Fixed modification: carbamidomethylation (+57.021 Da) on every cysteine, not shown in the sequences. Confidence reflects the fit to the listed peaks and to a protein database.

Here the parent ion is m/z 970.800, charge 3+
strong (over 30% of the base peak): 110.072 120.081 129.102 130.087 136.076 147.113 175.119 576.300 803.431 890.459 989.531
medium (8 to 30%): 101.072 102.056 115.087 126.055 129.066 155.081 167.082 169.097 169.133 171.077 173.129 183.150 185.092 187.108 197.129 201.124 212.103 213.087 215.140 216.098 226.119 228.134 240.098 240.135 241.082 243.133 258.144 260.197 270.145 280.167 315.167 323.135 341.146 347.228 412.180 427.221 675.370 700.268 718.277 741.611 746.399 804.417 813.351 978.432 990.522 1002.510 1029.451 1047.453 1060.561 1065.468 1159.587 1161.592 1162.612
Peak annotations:
147.11  y1
260.20  y2
347.23  y3
576.30  y5
675.37  y6
746.40  y7
803.43  y8
890.46  y9
989.53  y10
1060.56  y11
718.28  b6
978.43  b8
1065.47  b9
129.10  y1-H2O
130.09  y1-NH3
700.27  b6-H2O
813.35  b7-H2O
1047.45  b9-H2O
102.06  a1
129.07  int. GA
167.08  int. SP-H2O
169.10  int. VS-H2O
173.13  int. SI-CO
185.09  int. SP
187.11  int. VS
201.12  int. SI
215.14  int. LE-CO
216.10  int. SGA
228.13  int. GAV
240.14  int. AVS-H2O
243.13  int. LE
258.14  int. AVS
315.17  int. AVSG
427.22  int. PSLE
101.07  imm. Q
110.07  imm. H
120.08  imm. F
136.08  imm. Y
Leading candidate: EYSNHSIFSPSLEEQTAVSGAVNDSIK picked at isotope +1 (fairly high, 90%)
Modified residues: none
Formula: C125H193N33O47
Calculated mass: 2908.3727 Da
Cleavages seen: 13 of 26
Protein: Histone-lysine N-methyltransferase MECOM (MECOM, Q03112)
Location: 637-663
Precursor neutral mass: 2909.378 Da (M+1 peak)
Residues the ladder does not order: E1-S6, I7-F8, P10-T16, N23-D24

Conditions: The sample is from Homo sapiens. Sample conditions: strain: primary human umbilical vein endothelial cells (HUVEC); material: cells; extract: nuclear protein fraction; treatment: untreated control; method: Q Exactive, data-dependent label-free. Proteolysis: trypsin. These are HCD spectra.